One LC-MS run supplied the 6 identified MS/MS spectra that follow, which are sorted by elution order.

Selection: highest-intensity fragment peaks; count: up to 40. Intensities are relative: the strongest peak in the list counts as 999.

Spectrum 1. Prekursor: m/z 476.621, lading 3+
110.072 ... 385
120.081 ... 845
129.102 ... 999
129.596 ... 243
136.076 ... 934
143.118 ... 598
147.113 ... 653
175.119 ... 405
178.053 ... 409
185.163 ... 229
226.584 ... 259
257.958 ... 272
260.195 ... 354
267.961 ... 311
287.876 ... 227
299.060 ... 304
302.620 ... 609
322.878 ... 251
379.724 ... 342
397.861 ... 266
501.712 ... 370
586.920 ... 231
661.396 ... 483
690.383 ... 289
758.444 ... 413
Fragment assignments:
147.113	y1 +K
260.195	y2 +L
661.396	y6
758.444	y7 +P
379.724	y7^2
129.102	y1-18
Proposed peptide: KVLESLPSSLNLK, probability 90%
Modified residues: none; Measured neutral mass: 1426.841 Da

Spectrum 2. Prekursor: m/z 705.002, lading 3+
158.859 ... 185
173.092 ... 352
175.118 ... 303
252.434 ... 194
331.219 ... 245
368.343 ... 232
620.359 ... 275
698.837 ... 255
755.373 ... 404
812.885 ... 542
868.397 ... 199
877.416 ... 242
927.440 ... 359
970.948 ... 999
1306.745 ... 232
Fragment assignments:
175.118	y1 +R
331.219	y2 +R
698.837	y11^2
755.373	y12^2 +I
812.885	y13^2 +D
927.440	y15^2 +TQ
970.948	y16^2 +S
173.092	b2 +TA
868.397	y14-17^2
Proposed peptide: TASTQDIQFESSSVWDRR, probability 90%
Modified residues: none; Measured neutral mass: 2111.984 Da

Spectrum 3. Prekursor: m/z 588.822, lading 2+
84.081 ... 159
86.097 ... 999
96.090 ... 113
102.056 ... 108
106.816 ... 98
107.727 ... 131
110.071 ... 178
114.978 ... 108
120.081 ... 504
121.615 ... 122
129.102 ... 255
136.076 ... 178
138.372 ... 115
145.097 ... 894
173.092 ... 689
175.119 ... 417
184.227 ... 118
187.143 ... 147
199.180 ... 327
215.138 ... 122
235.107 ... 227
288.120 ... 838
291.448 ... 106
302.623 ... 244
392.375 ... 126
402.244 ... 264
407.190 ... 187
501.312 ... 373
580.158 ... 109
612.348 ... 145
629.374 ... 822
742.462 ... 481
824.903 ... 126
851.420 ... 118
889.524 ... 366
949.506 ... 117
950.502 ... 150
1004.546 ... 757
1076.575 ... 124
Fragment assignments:
175.119	y1 +R
402.244	y3 +LN
501.312	y4 +V
629.374	y5 +Q
742.462	y6 +L
889.524	y7 +F
1004.546	y8 +D
173.092	b2 +TA
288.120	b3 +D
612.348	y5-17
145.097	a2
86.097	L/I immonium
120.081	F immonium
Proposed peptide: TADFLQVLNR, probability 99%
Modified residues: none; Measured neutral mass: 1175.629 Da

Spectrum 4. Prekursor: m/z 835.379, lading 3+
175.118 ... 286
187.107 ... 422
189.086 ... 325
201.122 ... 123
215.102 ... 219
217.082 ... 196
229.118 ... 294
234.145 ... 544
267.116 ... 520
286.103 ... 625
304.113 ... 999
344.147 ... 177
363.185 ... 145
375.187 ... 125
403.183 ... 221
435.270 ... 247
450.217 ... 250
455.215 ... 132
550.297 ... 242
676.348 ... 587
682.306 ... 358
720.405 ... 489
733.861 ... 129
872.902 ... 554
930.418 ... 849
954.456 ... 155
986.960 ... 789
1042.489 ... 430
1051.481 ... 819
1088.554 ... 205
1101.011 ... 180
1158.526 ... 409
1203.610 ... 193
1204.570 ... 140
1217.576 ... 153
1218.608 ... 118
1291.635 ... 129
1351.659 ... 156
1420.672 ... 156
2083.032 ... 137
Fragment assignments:
234.145	y2 +SK
363.185	y3 +E
450.217	y4 +S
682.306	y6 +TM
676.348	y12^2
733.861	y13^2 +D
872.902	y15^2 +YD
930.418	y16^2 +D
986.960	y17^2 +I
1051.481	y18^2 +E
1101.011	y19^2 +V
1158.526	y20^2 +D
189.086	b2 +ST
304.113	b3 +D
403.183	b4 +V
1042.489	y18-18^2
286.103	b3-18
375.187	a4
187.107	internal DV-28
201.122	internal VE-28
215.102	internal DV
217.082	internal TD
229.118	internal VE
344.147	internal DVE
Proposed peptide: STDVEIDYDDIRATLDTMSESK, probability 99%
Modified residues: none; Measured neutral mass: 2503.115 Da

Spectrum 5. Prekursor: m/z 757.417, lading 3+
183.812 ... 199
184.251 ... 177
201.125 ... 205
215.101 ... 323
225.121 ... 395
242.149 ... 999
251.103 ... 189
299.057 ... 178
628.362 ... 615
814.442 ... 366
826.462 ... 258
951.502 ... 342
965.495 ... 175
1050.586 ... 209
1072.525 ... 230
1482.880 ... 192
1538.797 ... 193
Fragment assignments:
628.362	y6
814.442	y7 +W
951.502	y8 +H
826.462	y14^2
965.495	y16^2 +DY
242.149	b2 +LQ
225.121	b2-17
215.101	internal VD
Proposed peptide: LQVDYIDLFLVHWPIAAEK, probability 90%
Modified residues: none; Measured neutral mass: 2269.229 Da

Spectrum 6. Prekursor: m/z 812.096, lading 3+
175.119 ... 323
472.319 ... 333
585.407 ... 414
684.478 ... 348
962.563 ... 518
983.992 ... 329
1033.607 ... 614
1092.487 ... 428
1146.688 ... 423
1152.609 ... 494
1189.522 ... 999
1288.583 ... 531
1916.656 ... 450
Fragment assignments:
175.119	y1 +R
472.319	y4 +ALI
585.407	y5 +L
684.478	y6 +V
962.563	y8 +DY
1033.607	y9 +A
1146.688	y10 +L
1189.522	b11
1288.583	b12 +V
Proposed peptide: KLEDISDADSDVLADYVLALIR, probability 90%
Modified residues: none; Measured neutral mass: 2433.266 Da

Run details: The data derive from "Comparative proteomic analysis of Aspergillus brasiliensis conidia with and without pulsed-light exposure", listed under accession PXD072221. Biological source: Aspergillus brasiliensis CBS 101740. Experimental condition: strain: CBS 101740; material: conidia; treatment: pulsed light; dose: 1.24 J/cm2. Enzyme used for proteolysis: trypsin. Analysis was carried out on Q Exactive HF.